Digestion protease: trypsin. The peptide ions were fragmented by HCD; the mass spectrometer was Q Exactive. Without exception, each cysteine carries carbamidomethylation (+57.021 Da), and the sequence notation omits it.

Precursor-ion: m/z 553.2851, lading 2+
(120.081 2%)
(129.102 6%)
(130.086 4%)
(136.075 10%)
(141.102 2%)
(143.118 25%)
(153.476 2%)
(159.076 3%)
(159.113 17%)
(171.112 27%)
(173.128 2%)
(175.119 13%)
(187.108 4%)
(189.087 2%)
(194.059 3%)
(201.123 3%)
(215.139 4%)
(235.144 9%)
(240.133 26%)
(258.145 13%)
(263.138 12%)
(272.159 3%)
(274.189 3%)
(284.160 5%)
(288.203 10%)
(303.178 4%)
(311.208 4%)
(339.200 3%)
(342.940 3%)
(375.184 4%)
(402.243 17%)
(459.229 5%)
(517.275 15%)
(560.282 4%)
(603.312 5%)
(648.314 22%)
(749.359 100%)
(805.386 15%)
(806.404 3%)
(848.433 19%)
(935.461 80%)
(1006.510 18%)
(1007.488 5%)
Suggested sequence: VASVTMDQVR, probability 99%
Modified residues: none
Theoretical neutral mass: 1104.5597 Da
Backbone bonds with an ion: 9 of 9
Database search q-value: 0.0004
Precursor neutral mass: 1104.556 Da
Order taken from the database: none
Identified fragments: 143.118 (a2), 159.076 (int. AS), 159.113 (int. SV-CO), 171.112 (b2), 173.128 (int. VT-CO), 175.119 (y1), 187.108 (int. SV), 201.123 (int. VT), 240.133 (b3-H2O), 258.145 (b3), 274.189 (y2), 339.200 (b4-H2O), 375.184 (y6(2+)), 402.243 (y3), 459.229 (y8-H2O(2+)), 517.275 (y4), 648.314 (y5), 749.359 (y6), 848.433 (y7), 935.461 (y8), 1006.510 (y9)